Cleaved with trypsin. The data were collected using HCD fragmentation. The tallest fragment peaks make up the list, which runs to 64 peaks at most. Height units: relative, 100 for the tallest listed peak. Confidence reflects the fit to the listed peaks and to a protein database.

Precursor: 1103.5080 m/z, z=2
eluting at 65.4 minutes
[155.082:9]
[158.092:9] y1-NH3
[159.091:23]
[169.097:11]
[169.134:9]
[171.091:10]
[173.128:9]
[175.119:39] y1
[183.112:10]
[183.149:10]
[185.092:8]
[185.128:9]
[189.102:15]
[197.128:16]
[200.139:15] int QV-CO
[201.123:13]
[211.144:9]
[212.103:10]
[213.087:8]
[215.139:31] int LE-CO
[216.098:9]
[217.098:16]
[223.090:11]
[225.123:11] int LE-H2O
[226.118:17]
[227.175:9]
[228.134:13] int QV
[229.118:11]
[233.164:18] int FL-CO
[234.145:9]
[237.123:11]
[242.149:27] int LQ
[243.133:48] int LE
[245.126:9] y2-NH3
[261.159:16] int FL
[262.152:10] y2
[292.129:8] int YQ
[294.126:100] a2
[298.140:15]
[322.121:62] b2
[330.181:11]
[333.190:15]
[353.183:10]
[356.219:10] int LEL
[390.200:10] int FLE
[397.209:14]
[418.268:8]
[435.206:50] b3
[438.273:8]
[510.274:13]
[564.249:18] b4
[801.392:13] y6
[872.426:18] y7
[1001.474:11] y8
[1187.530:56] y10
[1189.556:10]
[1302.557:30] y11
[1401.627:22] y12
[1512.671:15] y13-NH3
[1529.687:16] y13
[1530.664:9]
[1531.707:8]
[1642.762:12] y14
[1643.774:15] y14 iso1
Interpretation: C(pam)FLELQVDGEEAYQTFSR, probability 0.75
Neutral mass: 2205.001 Da